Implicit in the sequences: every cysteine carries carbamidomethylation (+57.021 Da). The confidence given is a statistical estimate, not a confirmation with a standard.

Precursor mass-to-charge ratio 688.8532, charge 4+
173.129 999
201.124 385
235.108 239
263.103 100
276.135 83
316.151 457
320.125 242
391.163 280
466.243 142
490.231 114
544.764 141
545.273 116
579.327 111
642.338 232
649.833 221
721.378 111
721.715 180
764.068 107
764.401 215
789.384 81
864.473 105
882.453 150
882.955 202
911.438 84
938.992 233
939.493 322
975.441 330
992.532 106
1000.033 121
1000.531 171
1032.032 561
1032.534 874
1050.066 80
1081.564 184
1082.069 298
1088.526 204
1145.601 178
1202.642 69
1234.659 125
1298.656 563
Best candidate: SLDFGAVWINTHIPIIGEM(ox)PHGGFK [almost certain]
Calculated monoisotopic mass: 2751.3843 Da
Precursor error: -0.2 ppm
Backbone bonds with an ion: 12 of 24
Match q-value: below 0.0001
Protein: Gamma-aminobutyraldehyde dehydrogenase (prr, A0A0D8FY51)
Position in protein: 424-448
Annotated peaks:
| m/z | ion |
|---|---|
| 173.13 | a2 |
| 201.12 | b2 |
| 235.11 | DF-CO internal |
| 263.10 | DF internal |
| 276.14 | FGA internal |
| 316.15 | b3 |
| 320.13 | DFG internal |
| 391.16 | DFGA internal |
| 466.24 | INTH internal |
| 544.76 | y10++ |
| 642.34 | y6 |
| 649.83 | y12++ |
| 721.38 | y19+++ |
| 721.72 | y19+++ iso1 |
| 764.07 | y21+++ |
| 764.40 | y21+++ iso1 |
| 789.38 | y7 |
| 882.45 | y16++ |
| 882.96 | y16++ iso1 |
| 911.44 | y9-CH4SO |
| 938.99 | y17++ |
| 939.49 | y17++ iso1 |
| 975.44 | y9 |
| 1000.03 | y18-CH4SO++ |
| 1000.53 | y18-CH4SO++ iso1 |
| 1032.03 | y18++ |
| 1032.53 | y18++ iso1 |
| 1081.56 | y19++ |
| 1082.07 | y19++ iso1 |
| 1088.53 | y10 |
| 1145.60 | y21++ |
| 1234.66 | y12-CH4SO |
| 1298.66 | y12 |

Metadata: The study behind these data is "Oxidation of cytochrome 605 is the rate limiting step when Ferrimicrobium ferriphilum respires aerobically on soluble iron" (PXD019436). Sample source (organism): Ferrimicrobium acidiphilum DSM 19497. Conditions of this sample: strain: DSM 19497; material: cells. Enzyme used for proteolysis: trypsin. How were the spectra acquired? On Orbitrap Fusion, using HCD.